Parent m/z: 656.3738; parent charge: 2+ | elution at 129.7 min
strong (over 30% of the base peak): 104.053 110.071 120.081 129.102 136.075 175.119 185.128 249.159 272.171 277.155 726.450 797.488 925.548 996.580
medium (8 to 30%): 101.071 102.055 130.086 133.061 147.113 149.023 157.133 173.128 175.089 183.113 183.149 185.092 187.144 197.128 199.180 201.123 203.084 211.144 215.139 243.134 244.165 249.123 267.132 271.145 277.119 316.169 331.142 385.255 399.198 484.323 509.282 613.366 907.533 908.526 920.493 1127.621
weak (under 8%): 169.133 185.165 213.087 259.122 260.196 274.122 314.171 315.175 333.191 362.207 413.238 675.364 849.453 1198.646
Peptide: LAMAQALEVIPR
P(correct): 99%
Modifications: none
Chemical formula: C58H102N16O16S
Calculated mass: 1310.7380 Da
From protein: T-complex protein 1 subunit gamma (A0A3Q0KEY1)
Location: 443-454
Protein's organism: Schistosoma mansoni
Termini: one end was not made by the enzyme
Peak assignments: immonium Q (101.071), immonium E (102.055), immonium M (104.053), a2 (157.133), y1 (175.119), b2 (185.128), y2 (272.171), int AMA (274.122), int ALE (314.171), b3 (316.169), int MAQ (331.142), y3 (385.255), int ALEV (413.238), y4 (484.323), y5 (613.366), y6 (726.450), y7 (797.488), y8-H2O (907.533), y8-NH3 (908.526), y8 (925.548), y9 (996.580), y10 (1127.621)

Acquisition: Sample from Schistosoma mansoni. Sample conditions: material: male head; time: adult, 45 days after mouse infection; sex: male. Cleavage enzyme: trypsin.